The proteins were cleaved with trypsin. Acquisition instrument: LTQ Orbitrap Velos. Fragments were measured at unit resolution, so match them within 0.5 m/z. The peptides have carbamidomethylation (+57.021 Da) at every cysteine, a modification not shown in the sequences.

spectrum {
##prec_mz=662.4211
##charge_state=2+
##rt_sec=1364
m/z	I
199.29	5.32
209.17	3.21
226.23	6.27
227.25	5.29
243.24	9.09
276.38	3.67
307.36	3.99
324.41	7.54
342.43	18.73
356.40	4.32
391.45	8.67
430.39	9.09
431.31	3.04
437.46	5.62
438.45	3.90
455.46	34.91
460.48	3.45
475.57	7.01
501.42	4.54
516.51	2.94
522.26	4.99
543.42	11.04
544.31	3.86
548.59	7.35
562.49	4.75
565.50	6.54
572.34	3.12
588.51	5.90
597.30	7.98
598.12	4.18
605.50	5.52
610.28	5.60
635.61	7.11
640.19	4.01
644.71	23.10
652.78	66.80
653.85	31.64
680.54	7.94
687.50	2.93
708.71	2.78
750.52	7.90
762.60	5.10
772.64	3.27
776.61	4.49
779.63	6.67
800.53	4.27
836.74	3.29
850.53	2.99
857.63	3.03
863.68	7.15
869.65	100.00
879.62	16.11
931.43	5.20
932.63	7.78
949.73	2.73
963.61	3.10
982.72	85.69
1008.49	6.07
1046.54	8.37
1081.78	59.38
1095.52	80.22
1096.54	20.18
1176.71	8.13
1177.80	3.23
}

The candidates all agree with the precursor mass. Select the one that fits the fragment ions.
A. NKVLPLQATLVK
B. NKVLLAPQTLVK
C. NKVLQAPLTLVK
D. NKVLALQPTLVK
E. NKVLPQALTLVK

Answer: E

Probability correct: 99%
Fragment annotation: 869.65 (y8), 982.72 (y9), 1081.78 (y10), 455.46 (b4), 644.71 (y6), 342.43 (b3 or y3-NH3), 243.24 (b2), 680.54 (b6), 324.41 (b3-H2O), 226.23 (b2-NH3), 437.46 (b4-H2O), 605.50 (y11++), 460.48 (y4), 772.64 (y7), 1177.80 (b11)